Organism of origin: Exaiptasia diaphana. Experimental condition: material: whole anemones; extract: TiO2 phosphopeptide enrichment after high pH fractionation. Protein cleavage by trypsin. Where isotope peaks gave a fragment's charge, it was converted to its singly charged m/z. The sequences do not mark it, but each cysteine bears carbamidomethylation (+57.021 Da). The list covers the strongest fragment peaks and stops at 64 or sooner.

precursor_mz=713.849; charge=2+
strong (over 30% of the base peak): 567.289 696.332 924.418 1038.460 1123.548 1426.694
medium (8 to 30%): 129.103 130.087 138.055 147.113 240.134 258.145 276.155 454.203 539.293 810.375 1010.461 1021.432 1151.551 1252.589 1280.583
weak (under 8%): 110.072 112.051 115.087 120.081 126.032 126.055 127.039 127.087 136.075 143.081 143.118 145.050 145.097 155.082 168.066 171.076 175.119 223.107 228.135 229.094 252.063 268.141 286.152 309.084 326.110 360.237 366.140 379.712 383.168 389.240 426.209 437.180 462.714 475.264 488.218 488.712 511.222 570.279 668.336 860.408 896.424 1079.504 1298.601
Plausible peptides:
  (pyro)-QRDAIENNNIEK (0.99)
PTMs: cyclisation to pyroglutamate on the N-terminus | Molecular formula: C58H95N19O23 | Monoisotopic mass: 1425.6848 Da | Bond coverage: 10 of 11 | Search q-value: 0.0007 | Precursor neutral mass: 1425.683 Da
Marked peaks: [(129.103, "y1-H2O"), (130.087, "y1-NH3"), (147.113, "y1"), (228.135, "internal NI"), (229.094, "internal NN"), (258.145, "y2-H2O"), (268.141, "b2"), (276.155, "y2"), (366.140, "b3-NH3"), (383.168, "b3"), (389.240, "y3"), (426.209, "a4"), (437.180, "b4-NH3"), (454.203, "b4"), (462.714, "b8^2"), (511.222, "b9-NH3^2"), (539.293, "a5"), (567.289, "b5"), (668.336, "a6"), (696.332, "b6"), (810.375, "b7"), (860.408, "y7"), (896.424, "a8"), (924.418, "b8"), (1010.461, "a9"), (1021.432, "b9-NH3"), (1038.460, "b9"), (1123.548, "a10"), (1151.551, "b10"), (1252.589, "a11"), (1280.583, "b11"), (1426.694, "parent")]